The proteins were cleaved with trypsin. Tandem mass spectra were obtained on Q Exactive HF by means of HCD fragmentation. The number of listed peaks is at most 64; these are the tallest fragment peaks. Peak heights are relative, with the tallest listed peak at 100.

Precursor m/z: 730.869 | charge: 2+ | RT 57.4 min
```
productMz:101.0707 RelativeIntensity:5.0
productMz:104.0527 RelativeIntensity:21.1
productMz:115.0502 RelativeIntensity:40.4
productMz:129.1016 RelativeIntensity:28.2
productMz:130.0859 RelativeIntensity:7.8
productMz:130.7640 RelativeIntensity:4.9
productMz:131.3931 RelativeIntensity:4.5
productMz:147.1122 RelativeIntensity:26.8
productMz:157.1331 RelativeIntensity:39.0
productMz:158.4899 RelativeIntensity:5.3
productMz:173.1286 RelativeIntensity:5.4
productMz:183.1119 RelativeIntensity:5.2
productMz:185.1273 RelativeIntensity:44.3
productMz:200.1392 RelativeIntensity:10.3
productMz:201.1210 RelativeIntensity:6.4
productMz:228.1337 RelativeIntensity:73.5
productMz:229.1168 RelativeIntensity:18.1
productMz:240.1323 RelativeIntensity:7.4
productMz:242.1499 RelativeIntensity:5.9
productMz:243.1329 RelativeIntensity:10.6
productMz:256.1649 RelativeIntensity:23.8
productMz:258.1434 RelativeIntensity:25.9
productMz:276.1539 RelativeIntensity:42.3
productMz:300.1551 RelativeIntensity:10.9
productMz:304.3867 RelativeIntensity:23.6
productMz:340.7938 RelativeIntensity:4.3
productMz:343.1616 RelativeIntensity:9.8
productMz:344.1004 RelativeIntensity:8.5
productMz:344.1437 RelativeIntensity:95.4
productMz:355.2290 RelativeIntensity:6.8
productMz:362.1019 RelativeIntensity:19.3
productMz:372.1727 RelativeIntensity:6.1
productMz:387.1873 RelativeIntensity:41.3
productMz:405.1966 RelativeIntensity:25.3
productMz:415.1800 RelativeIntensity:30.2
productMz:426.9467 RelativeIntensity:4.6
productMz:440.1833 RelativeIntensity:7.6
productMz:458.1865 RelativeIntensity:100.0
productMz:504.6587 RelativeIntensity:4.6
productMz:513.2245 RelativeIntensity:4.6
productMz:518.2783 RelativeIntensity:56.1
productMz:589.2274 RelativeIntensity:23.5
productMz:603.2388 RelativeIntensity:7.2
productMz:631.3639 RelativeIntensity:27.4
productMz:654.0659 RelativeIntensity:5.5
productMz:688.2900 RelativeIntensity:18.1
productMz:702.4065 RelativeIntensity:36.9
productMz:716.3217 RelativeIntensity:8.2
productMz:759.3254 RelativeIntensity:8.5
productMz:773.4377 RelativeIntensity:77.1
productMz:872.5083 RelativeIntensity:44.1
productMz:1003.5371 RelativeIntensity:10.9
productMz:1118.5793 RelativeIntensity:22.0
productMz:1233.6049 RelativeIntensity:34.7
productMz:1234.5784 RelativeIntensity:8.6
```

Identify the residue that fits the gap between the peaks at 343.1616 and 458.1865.
A gap of 115.0249 fits aspartate (D), residue mass 115.0269.

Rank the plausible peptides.
[Carbamyl]-AIDDMVAALLEEK
Chance of being right: 85%
Other candidates: none

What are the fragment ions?
M immonium at 104.0527, b1+ at 115.0502, y1-H2O+ at 129.1016, y1-NH3+ at 130.0859, y1+ at 147.1122, internal AL-CO at 157.1331, internal AL at 185.1273, a2+ at 200.1392, internal ID-CO at 201.1210, b2+ at 228.1337, internal ID at 229.1168, internal VAA at 242.1499, internal LE at 243.1329, internal AAL at 256.1649, y2-H2O+ at 258.1434, y2+ at 276.1539, b3+ at 343.1616, internal IDD at 344.1437, internal DDM at 362.1019, internal LEE at 372.1727, y3-H2O+ at 387.1873, y3+ at 405.1966, b4-H2O+ at 440.1833, b4+ at 458.1865, y4+ at 518.2783, b5+ at 589.2274, y5+ at 631.3639, b6+ at 688.2900, y6+ at 702.4065, b7+ at 759.3254, y7+ at 773.4377, y8+ at 872.5083, y9+ at 1003.5371, y10+ at 1118.5793, y11+ at 1233.6049